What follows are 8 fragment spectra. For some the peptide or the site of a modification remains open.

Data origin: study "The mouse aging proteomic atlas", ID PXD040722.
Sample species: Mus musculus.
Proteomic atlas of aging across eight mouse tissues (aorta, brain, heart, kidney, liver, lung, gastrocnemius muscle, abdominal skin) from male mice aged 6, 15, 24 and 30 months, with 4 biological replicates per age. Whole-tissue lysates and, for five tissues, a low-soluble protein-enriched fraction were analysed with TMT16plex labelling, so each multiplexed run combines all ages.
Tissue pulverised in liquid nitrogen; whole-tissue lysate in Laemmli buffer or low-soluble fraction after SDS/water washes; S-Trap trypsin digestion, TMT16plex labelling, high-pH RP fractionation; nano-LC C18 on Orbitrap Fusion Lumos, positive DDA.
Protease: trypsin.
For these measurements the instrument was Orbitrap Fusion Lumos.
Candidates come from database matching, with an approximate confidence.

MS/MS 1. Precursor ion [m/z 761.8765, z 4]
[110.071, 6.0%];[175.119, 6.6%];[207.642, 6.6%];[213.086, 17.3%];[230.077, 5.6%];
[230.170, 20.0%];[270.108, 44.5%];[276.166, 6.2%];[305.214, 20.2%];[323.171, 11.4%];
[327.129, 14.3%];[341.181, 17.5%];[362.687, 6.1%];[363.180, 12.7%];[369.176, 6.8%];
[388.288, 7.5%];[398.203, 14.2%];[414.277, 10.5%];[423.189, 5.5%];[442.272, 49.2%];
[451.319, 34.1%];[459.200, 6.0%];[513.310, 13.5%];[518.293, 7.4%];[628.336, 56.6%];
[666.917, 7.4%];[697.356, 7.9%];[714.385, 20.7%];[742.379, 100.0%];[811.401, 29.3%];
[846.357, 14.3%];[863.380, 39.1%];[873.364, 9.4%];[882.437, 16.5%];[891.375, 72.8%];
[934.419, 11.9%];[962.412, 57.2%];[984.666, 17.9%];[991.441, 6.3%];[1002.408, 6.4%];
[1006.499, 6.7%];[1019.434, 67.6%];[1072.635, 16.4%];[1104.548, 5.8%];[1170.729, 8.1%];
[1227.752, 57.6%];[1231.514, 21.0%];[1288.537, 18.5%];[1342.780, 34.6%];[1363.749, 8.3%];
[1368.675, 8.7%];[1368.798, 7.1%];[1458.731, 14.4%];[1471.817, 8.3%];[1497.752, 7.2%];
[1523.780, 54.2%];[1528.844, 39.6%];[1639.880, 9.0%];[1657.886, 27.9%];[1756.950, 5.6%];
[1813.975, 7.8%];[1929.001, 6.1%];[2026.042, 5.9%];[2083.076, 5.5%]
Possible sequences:
* [+304.2071]-HADNC[+45.9877]AGPDGVEGEN[+0.9840]GGETK[+304.2071]K[+304.2071] 0.90
Fragment annotation: 110.071 [imm. H]; 213.086 [internal PD]; 230.077 [internal DN]; 270.108 [internal GPD]; 305.214 [tag ion]; 327.129 [internal GPDG]; 362.687 [b4-H2O++]; 363.180 [b4-NH3++]; 369.176 [internal PDGV]; 414.277 [a1]; 442.272 [b1]; 451.319 [y1]; 513.310 [b2]; 628.336 [b3]; 714.385 [a4]; 742.379 [b4]; 863.380 [a5]; 873.364 [b5-H2O]; 891.375 [b5]; 934.419 [a6]; 962.412 [b6]; 984.666 [y3]; 991.441 [a7]; 1002.408 [b7-NH3]; 1019.434 [b7]; 1170.729 [y5]; 1227.752 [y6]; 1231.514 [b9]; 1288.537 [b10]; 1342.780 [y7]; 1471.817 [y8]; 1528.844 [y9]; 1639.880 [y10-H2O]; 1657.886 [y10]; 1756.950 [y11]; 1813.975 [y12]; 1929.001 [y13]; 2026.042 [y14]; 2083.076 [y15]

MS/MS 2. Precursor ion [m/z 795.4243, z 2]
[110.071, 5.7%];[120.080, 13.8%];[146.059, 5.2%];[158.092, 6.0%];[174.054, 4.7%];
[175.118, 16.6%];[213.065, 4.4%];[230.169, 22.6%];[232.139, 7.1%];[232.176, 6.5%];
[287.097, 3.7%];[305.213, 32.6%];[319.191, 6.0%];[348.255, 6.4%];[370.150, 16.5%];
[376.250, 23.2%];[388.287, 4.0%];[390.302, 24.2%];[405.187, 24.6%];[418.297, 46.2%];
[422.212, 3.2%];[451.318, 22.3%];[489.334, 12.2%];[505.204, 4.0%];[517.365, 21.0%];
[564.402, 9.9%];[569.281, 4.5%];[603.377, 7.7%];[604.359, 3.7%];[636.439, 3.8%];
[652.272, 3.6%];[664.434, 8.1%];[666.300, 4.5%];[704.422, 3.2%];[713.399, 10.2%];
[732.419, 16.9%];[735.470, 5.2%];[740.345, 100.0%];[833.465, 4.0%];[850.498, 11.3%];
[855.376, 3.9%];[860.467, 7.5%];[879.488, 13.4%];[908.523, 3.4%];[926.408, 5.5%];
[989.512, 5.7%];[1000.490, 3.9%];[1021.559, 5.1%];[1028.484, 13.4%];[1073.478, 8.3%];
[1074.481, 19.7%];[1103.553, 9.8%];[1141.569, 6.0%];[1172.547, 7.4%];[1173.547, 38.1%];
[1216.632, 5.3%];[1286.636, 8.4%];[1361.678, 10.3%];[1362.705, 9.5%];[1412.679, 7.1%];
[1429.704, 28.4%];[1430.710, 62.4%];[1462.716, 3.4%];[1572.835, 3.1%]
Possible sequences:
* (+304.21)-IVFADGNFW(+3.99)GR 0.90
Fragment annotation: 120.080 [imm. F]; 158.092 [y1-NH3]; 175.118 [y1]; 232.139 [y2]; 287.097 [internal DGN]; 305.213 [tag ion]; 390.302 [a1]; 405.187 [y3-NH3]; 418.297 [b1]; 422.212 [y3]; 517.365 [b2]; 569.281 [y4]; 636.439 [a3]; 664.434 [b3]; 666.300 [y5-NH3]; 735.470 [b4]; 740.345 [y6]; 850.498 [b5]; 855.376 [y7]; 926.408 [y8]; 1021.559 [b7]; 1073.478 [y9]; 1172.547 [y10]

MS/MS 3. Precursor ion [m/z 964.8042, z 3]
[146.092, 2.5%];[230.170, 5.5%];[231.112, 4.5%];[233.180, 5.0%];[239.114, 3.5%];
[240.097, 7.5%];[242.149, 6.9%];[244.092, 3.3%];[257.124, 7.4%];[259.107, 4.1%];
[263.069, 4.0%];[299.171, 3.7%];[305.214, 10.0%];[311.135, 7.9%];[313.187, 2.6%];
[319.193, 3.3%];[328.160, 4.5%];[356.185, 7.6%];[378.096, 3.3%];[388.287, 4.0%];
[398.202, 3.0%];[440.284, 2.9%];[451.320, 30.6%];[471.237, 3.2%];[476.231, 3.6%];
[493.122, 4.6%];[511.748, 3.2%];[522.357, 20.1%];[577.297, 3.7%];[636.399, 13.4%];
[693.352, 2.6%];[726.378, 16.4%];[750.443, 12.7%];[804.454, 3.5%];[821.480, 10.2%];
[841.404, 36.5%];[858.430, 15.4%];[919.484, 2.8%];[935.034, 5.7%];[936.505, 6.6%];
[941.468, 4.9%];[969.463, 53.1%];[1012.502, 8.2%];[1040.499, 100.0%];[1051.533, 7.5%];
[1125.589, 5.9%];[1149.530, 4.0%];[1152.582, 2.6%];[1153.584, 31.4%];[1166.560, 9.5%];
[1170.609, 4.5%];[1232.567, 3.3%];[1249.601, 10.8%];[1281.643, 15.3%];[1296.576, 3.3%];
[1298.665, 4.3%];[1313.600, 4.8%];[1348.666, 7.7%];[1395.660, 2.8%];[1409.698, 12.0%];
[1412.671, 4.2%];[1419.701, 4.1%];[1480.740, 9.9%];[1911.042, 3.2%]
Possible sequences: none found

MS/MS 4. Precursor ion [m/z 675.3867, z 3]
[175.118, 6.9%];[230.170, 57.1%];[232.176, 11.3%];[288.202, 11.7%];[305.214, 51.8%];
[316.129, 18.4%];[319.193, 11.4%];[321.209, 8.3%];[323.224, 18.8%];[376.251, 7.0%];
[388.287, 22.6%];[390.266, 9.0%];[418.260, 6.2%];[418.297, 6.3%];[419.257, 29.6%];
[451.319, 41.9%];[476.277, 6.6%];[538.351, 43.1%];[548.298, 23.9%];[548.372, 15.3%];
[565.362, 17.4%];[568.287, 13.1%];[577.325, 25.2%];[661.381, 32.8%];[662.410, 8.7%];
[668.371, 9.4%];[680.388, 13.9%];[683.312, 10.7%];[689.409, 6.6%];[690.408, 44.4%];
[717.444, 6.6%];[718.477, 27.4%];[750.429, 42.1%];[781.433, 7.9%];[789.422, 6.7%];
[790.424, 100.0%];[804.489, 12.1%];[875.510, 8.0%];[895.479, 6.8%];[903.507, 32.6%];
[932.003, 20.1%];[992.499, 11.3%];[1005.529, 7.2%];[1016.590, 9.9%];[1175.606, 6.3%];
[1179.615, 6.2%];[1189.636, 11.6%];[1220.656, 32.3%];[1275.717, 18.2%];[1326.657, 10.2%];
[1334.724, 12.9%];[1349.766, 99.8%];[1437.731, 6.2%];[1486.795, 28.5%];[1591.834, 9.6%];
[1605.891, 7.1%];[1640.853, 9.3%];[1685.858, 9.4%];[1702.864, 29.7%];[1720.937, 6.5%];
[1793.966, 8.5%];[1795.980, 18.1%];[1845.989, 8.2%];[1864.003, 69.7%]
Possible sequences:
* (+304.21)-NGTLPW(+31.99)LRPDSK(+304.21) 0.90
Fragment annotation: 305.214 [tag ion]; 419.257 [b1]; 451.319 [y1]; 476.277 [b2]; 538.351 [y2]; 577.325 [b3]; 662.410 [a4]; 690.408 [b4]; 750.429 [y4]; 1005.529 [b6]; 1220.656 [y7-NH3]; 1334.724 [y8]; 1486.795 [b10]; 1605.891 [y11]

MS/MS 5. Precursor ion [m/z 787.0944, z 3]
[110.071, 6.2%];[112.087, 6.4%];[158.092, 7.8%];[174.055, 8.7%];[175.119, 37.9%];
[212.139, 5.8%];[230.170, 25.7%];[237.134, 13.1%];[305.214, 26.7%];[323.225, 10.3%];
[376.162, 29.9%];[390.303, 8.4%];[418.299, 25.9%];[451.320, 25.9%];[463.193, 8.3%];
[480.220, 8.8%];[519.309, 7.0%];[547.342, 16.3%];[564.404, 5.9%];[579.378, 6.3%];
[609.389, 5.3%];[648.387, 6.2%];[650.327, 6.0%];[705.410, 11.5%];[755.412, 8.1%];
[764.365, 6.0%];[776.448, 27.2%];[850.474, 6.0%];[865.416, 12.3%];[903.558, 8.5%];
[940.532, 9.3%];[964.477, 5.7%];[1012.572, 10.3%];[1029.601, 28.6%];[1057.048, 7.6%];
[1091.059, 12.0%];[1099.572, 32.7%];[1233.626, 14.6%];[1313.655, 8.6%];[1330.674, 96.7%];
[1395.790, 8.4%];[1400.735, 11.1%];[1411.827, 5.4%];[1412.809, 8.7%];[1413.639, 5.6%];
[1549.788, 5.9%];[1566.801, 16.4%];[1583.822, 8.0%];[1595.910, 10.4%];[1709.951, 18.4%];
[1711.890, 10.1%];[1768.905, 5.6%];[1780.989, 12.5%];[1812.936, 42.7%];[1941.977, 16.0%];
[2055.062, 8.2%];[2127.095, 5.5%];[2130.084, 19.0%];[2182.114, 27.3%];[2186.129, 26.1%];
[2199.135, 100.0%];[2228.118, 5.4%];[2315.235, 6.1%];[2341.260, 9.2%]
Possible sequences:
* (+304.21)-LETGAPRPPATVTNAVSW(+31.99)R 0.90
Fragment annotation: 112.087 [imm. R-NH3]; 158.092 [y1-NH3]; 175.119 [y1]; 305.214 [tag ion]; 376.162 [y2-NH3]; 390.303 [a1]; 418.299 [b1]; 463.193 [y3-NH3]; 480.220 [y3]; 547.342 [b2]; 648.387 [b3]; 650.327 [y5]; 705.410 [b4]; 764.365 [y6]; 776.448 [b5]; 865.416 [y7]; 940.532 [b16++]; 964.477 [y8]; 1012.572 [b7-NH3]; 1029.601 [b7]; 1233.626 [y11]; 1313.655 [y12-NH3]; 1330.674 [y12]; 1395.790 [b11]; 1566.801 [y14-NH3]; 1583.822 [y14]; 1595.910 [b13]; 1709.951 [b14]; 1711.890 [y16]; 1780.989 [b15]; 1812.936 [y17]; 1941.977 [y18]

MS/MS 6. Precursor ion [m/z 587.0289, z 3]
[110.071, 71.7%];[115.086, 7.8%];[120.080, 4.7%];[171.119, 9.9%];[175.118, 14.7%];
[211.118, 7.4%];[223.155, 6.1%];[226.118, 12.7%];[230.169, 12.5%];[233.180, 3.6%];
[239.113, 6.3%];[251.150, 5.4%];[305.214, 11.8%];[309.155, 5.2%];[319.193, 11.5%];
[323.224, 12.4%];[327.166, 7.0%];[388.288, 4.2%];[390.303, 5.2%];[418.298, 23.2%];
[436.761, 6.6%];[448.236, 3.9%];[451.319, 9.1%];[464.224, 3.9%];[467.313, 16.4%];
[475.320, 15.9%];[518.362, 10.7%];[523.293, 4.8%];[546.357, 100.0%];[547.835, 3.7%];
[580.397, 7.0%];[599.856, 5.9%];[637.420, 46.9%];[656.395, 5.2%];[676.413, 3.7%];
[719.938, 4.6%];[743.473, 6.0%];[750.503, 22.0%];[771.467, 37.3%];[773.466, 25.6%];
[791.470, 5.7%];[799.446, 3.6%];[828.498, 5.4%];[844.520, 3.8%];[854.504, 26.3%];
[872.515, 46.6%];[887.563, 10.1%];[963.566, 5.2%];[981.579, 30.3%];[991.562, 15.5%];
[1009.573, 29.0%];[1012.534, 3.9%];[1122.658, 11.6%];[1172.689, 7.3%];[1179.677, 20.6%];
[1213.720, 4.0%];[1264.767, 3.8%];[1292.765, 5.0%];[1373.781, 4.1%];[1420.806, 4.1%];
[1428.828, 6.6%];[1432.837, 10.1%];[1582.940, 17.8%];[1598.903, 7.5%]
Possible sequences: unassigned

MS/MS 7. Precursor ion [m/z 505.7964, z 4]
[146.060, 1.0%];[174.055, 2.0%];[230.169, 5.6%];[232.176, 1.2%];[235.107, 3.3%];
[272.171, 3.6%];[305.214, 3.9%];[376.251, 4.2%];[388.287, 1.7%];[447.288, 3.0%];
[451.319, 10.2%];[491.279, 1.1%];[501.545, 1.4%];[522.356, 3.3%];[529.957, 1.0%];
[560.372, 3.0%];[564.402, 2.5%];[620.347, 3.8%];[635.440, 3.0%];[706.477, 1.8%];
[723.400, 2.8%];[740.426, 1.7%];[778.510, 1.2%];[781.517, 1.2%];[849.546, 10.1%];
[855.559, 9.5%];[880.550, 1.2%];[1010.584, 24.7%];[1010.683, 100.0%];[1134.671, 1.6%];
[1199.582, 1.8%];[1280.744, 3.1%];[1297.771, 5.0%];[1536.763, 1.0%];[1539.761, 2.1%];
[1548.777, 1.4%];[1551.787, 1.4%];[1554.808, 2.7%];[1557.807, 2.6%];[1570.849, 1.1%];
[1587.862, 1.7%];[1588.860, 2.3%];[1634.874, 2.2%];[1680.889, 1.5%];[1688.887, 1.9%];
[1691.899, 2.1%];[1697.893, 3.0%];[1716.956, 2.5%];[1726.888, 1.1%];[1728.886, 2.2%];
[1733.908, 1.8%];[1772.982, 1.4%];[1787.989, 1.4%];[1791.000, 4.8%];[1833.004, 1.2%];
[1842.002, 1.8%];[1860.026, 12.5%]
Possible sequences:
* (+304.21)-K(+304.21)EREEW(+31.99)AK(+304.21) 0.40
Fragment annotation: 305.214 [tag ion]; 451.319 [y1]; 501.545 [p-NH3++++]; 522.356 [y2]; 723.400 [y3-NH3]; 740.426 [y3]; 849.546 [b2-NH3]; 1010.584 [p++]; 1134.671 [b4-NH3]; 1280.744 [b5]

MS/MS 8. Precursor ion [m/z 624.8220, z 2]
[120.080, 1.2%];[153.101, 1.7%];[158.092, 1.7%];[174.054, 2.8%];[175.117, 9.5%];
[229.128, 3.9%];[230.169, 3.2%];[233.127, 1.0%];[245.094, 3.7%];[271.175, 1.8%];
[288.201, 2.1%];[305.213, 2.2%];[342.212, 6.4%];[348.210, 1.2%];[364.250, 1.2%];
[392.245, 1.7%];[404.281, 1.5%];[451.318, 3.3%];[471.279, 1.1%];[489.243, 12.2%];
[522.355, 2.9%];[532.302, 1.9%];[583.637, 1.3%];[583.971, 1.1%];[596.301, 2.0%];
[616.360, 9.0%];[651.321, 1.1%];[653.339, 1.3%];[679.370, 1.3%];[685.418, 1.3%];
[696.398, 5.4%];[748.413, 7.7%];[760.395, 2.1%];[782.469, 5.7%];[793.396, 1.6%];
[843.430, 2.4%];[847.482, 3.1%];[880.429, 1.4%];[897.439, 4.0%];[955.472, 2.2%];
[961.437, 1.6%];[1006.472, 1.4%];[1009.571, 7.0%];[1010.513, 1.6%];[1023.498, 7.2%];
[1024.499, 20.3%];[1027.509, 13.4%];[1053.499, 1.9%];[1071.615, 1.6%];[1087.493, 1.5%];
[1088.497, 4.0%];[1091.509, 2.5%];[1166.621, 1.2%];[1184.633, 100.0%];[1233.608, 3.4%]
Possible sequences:
* (+304.21)-SGM(+15.99)FW(+31.99)LR 0.40
Fragment annotation: 120.080 [imm. F]; 158.092 [y1-NH3]; 175.117 [y1]; 271.175 [y2-NH3]; 288.201 [y2]; 305.213 [tag ion]; 364.250 [a1]; 392.245 [b1]; 489.243 [y3-NH3]; 532.302 [b3-CH4SO]; 596.301 [b3]; 653.339 [y4]; 679.370 [b4-CH4SO]; 793.396 [y6-CH4SO]; 897.439 [b5-CH4SO]; 961.437 [b5]